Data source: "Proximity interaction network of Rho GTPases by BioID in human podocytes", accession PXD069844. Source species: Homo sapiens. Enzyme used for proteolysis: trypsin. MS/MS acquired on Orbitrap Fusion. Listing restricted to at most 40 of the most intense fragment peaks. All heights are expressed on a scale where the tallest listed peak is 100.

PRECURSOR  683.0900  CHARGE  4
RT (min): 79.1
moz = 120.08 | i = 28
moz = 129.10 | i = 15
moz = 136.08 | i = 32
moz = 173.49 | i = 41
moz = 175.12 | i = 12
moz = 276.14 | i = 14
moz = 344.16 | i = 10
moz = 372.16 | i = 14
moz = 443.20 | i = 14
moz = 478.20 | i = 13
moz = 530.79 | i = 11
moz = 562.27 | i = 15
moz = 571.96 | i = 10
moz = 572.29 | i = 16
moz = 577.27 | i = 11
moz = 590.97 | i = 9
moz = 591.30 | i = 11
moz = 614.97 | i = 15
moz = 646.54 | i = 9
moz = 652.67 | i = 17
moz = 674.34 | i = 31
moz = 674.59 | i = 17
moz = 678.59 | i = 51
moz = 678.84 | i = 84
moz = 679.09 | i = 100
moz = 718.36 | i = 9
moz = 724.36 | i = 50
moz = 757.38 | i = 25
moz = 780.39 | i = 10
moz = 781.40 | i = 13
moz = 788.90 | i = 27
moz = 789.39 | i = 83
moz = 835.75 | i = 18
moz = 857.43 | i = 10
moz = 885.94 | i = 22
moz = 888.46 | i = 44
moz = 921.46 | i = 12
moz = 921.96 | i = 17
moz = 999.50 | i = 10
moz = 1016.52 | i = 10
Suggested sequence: QPYAVSELAGHQTSAESWGTGRAVAR (confidence 0.90)
Elemental formula: C117H181N37O39
Calculated monoisotopic mass: 2728.3317 Da
Mass error: -0.3 ppm
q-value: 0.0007
Protein match: Large ribosomal subunit protein uL4 (RPL4, P36578)
Location: 50-75
Taxon: Homo sapiens
Observed mass: 2728.331 Da
Order taken from the database: Q1-A4, S6-L8, Q12-T13, S14-E16, S17-A25
Fragment assignments:
moz = 120.08 | i = 28 | annotation = ?
moz = 129.10 | i = 15 | annotation = ?
moz = 136.08 | i = 32 | annotation = imm(Y)
moz = 173.49 | i = 41 | annotation = ?
moz = 175.12 | i = 12 | annotation = y(1)
moz = 276.14 | i = 14 | annotation = ?
moz = 344.16 | i = 10 | annotation = ?
moz = 372.16 | i = 14 | annotation = b(3)-NH3
moz = 443.20 | i = 14 | annotation = b(4)-NH3
moz = 478.20 | i = 13 | annotation = ?
moz = 530.79 | i = 11 | annotation = y(10)++
moz = 562.27 | i = 15 | annotation = ?
moz = 571.96 | i = 10 | annotation = y(16)+++
moz = 572.29 | i = 16 | annotation = y(16)+++ M+1
moz = 577.27 | i = 11 | annotation = ?
moz = 590.97 | i = 9 | annotation = y(17)+++
moz = 591.30 | i = 11 | annotation = y(17)+++ M+1
moz = 614.97 | i = 15 | annotation = ?
moz = 646.54 | i = 9 | annotation = ?
moz = 652.67 | i = 17 | annotation = ?
moz = 674.34 | i = 31 | annotation = y(13)++
moz = 674.59 | i = 17 | annotation = ?
moz = 678.59 | i = 51 | annotation = precursor-H2O++++
moz = 678.84 | i = 84 | annotation = precursor-NH3++++
moz = 679.09 | i = 100 | annotation = precursor-NH3++++ M+1
moz = 718.36 | i = 9 | annotation = ?
moz = 724.36 | i = 50 | annotation = y(21)+++
moz = 757.38 | i = 25 | annotation = y(22)+++
moz = 780.39 | i = 10 | annotation = y(15)-NH3++
moz = 781.40 | i = 13 | annotation = ?
moz = 788.90 | i = 27 | annotation = y(15)++
moz = 789.39 | i = 83 | annotation = ?
moz = 835.75 | i = 18 | annotation = ?
moz = 857.43 | i = 10 | annotation = y(16)++
moz = 885.94 | i = 22 | annotation = y(17)++
moz = 888.46 | i = 44 | annotation = b(8)
moz = 921.46 | i = 12 | annotation = y(18)++
moz = 921.96 | i = 17 | annotation = y(18)++ M+1
moz = 999.50 | i = 10 | annotation = b(10)-NH3
moz = 1016.52 | i = 10 | annotation = b(10)